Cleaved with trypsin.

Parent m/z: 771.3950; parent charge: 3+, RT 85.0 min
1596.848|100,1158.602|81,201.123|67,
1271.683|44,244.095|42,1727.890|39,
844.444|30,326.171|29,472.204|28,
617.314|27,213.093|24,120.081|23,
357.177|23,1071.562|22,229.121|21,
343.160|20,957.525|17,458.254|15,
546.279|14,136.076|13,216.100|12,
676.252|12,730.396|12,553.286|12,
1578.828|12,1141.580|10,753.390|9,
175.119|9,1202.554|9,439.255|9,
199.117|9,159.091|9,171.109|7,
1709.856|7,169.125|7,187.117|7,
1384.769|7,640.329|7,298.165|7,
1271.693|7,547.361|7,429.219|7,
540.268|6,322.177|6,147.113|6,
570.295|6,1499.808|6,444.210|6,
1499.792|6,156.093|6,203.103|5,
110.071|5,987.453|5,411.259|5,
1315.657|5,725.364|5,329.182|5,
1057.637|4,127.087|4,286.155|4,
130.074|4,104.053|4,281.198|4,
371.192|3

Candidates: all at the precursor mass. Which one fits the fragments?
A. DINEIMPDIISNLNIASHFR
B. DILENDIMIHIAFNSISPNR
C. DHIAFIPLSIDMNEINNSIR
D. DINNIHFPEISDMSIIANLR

Chosen: A (DINEIMPDIISNLNIASHFR).

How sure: very strong
Explained peaks: 104.053 is immonium M, 110.071 is immonium H, 120.081 is immonium F, 175.119 is y(1), 201.123 is a(2), 216.100 is int NE-CO, 229.121 is b(2), 244.095 is int NE, 326.171 is int PDI, 343.160 is b(3), 357.177 is int INE, 439.255 is int PDII, 444.210 is a(4), 472.204 is b(4), 546.279 is y(4), 617.314 is y(5), 640.329 is int PDIISN, 730.396 is y(6), 844.444 is y(7), 957.525 is y(8), 1071.562 is y(9), 1141.580 is y(10)-NH3, 1158.602 is y(10), 1271.683 is y(11), 1384.769 is y(12), 1499.792 is y(13), 1578.828 is y(14)-H2O, 1596.848 is y(14), 1727.890 is y(15)